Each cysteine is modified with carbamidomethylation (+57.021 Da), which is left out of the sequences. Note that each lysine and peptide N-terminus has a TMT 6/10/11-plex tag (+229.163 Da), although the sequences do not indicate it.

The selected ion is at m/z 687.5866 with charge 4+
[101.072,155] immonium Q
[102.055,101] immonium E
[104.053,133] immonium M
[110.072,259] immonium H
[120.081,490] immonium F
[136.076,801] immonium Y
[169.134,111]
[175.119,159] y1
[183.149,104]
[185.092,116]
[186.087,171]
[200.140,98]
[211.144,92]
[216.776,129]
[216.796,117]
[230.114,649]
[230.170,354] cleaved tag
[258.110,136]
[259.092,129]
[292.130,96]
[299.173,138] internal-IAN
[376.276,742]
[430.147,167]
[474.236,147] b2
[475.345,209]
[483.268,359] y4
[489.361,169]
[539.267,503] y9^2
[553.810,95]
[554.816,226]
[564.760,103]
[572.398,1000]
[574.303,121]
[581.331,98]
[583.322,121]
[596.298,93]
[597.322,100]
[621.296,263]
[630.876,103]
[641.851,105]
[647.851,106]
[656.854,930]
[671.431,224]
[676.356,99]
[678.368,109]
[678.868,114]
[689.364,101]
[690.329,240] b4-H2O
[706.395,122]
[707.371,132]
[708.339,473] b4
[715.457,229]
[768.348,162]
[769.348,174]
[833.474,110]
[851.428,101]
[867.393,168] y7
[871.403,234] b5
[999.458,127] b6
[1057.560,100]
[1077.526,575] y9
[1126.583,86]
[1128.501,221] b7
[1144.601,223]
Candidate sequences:
1. DEFSYQEMIANLPLCSHPNPR (0.99)
Modifications: only the fixed ones
Molecular formula: C117[13C]4H184N31[15N]O37S2
Precursor mass error: +4.6 ppm
Cleavages seen: 9 of 20

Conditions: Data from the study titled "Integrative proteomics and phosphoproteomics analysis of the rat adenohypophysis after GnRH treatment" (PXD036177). The sample derives from Rattus norvegicus. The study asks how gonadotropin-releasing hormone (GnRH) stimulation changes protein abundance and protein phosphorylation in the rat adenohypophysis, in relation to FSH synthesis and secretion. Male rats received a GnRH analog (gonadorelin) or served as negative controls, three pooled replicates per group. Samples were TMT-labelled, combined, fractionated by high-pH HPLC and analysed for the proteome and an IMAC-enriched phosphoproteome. Sample conditions: material: adenohypophysis; multiplexed conditions: negative control and GnRH (gonadorelin) treated. The peptides come from proteins digested with trypsin. Acquisition details: instrument Q Exactive HF, fragmentation HCD.